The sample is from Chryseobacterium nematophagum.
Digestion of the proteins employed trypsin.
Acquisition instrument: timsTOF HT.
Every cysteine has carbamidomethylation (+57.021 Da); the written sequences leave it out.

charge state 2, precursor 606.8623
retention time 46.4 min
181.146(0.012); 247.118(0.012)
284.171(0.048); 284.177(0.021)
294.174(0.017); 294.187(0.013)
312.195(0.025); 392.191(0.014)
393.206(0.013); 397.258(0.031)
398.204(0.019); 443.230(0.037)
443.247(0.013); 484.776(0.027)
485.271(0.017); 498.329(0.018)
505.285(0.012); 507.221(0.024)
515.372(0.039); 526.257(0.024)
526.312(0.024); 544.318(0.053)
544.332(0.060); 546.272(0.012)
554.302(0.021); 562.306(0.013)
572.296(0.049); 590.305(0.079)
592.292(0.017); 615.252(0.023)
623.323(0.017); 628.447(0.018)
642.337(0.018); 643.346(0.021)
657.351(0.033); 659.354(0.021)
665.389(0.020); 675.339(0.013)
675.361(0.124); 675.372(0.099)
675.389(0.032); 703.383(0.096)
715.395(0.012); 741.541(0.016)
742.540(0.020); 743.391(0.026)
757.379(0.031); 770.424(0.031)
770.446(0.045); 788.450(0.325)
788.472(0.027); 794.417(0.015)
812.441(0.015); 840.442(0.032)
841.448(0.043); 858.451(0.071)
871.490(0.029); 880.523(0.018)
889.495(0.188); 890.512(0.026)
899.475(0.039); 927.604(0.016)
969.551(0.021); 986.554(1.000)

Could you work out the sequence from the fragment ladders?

Neutral mass 1211.710 Da (precursor m/z 606.8623, 2+).

Reading the y ions from the C-terminus, with water plus a proton (19.018) as the start:
y2 284.171: +265.153 = a gap that may be H + K (this step gives no order)
y3 397.258: +113.087 = L/I
y4 544.318: +147.060 = F
y5 675.361: +131.043 = M
y6 788.450: +113.089 = L/I
y7 889.495: +101.045 = T
y8 986.554: +97.059 = P
Delta (MH+ - last y): 226.16 = a gap consistent with L/I + L/I

Putting the steps together: [gap 226.16]PTLMFL[gap 265.153]. This is not a full sequence. Mass does not tell L from I, so L stands for either.

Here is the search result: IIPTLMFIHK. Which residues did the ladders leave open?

II weighs 226.168, for the gap of 226.16.
HK weighs 265.154, for the gap of 265.153.
The peptide's calculated mass is 1211.710 Da.

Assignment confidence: secure
Explained peaks:
284.171: y2+
397.258: y3+
544.318: y4+
675.361: y5+
788.450: y6+
889.495: y7+
986.554: y8+
526.312: y4-H2O+
871.490: y7-H2O+
484.776: y8-H2O++
485.271: y8-NH3++
443.230: PTLM internal
505.285: LMFI internal
703.383: PTLMFI internal